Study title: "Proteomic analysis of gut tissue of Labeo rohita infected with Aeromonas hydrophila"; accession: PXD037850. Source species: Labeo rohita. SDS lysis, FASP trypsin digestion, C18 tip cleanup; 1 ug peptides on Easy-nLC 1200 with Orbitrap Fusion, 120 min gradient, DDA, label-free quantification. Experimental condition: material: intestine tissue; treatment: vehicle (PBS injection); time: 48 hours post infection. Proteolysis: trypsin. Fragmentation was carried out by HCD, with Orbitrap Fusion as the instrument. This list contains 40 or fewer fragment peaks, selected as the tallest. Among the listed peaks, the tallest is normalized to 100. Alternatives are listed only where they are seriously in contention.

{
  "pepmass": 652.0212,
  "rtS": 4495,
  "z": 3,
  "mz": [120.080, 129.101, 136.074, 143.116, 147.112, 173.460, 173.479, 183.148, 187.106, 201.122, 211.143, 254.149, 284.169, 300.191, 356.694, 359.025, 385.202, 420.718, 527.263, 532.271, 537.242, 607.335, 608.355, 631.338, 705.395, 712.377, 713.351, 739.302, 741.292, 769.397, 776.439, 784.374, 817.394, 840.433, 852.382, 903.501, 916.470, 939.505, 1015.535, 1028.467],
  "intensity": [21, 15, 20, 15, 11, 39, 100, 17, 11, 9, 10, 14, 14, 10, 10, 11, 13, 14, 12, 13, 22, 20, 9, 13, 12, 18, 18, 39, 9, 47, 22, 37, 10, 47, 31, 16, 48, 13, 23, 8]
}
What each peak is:
147.112	y1+
284.169	y2+
712.377	y6+
356.694	y6++
769.397	y7+
385.202	y7++
840.433	y8+
420.718	y8++
939.505	y9+
631.338	b6+
916.470	b9+
1015.535	b10+
129.101	y1-H2O+
705.395	y7-CH4SO+
776.439	y8-CH4SO+
532.271	internal PSIYA
136.074	imm(Y)
First choice: VPSIYAIGDVVAGPM(+15.99)LAHK (probable, 90%)
Modified residues: oxidation on M15
Molecular formula: C89H144N22O25S
Error: +1.2 ppm
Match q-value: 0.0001
Residues the ladder does not order: V1-A6, I7-D9, P14-A17